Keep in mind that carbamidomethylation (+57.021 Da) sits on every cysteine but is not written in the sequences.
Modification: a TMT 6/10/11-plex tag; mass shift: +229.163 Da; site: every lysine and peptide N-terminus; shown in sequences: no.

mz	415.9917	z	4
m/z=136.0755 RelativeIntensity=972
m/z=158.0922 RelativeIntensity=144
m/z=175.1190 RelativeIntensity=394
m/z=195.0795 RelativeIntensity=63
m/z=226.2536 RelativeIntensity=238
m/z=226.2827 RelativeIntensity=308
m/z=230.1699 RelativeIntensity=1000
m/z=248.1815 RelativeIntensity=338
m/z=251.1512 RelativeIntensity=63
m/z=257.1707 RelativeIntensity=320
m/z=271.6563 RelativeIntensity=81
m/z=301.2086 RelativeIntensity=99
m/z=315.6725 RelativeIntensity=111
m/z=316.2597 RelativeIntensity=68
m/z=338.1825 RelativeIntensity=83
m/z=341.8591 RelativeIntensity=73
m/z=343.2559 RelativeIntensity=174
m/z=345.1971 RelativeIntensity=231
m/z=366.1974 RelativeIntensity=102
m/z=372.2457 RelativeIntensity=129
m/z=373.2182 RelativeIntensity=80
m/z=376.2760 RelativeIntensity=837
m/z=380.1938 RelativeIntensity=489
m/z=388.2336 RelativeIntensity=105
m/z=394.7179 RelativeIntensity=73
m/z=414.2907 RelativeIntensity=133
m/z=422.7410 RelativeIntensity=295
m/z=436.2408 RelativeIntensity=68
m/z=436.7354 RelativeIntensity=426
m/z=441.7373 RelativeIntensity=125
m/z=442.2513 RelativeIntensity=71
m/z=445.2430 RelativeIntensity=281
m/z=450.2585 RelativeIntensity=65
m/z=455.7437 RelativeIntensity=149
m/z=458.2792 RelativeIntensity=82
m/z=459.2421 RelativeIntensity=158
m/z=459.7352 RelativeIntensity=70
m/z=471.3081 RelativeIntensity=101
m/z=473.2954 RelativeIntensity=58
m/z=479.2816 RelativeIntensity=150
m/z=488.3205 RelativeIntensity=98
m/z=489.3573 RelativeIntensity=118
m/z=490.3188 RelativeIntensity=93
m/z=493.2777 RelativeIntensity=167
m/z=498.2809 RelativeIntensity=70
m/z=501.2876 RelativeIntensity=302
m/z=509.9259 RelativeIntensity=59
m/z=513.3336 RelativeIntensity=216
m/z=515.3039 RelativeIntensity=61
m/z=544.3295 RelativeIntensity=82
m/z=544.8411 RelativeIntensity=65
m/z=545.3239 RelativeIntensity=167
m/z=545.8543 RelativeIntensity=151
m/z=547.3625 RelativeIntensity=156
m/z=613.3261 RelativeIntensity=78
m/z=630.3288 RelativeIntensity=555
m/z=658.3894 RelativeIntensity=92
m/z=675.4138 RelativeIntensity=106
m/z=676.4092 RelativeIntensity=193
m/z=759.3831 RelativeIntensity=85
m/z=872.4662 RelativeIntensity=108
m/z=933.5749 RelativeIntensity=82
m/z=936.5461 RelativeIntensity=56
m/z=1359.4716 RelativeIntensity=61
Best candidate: RDEELIYHK
Confidence: near certain
Chemical formula: C69[13C]8H123N17[15N]2O21
Mass error: +1.6 ppm
Explained intensity: 41%
Backbone bonds with an ion: 7 of 8
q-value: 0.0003
Protein: Endothelin-converting enzyme 1 (ECE1, P42892)
Ion assignments: y1 at 376.2760; y2 at 513.3336; y2++ at 257.1707; b2++ at 251.1512; b3++ at 315.6725; b4 at 759.3831; b4++ at 380.1938; b5 at 872.4662; b5++ at 436.7354; b6++ at 493.2777; y3-H2O at 658.3894; a2 at 473.2954; immonium Y at 136.0755; cleaved tag at 230.1699

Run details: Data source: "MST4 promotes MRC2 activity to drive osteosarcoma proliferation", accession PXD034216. Species of origin: Homo sapiens. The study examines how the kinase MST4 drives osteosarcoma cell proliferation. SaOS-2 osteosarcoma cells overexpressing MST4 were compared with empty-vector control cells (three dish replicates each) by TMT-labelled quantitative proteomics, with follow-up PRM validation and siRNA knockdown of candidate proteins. Proteolytic enzyme: trypsin. Run on Orbitrap Fusion, fragmented with HCD.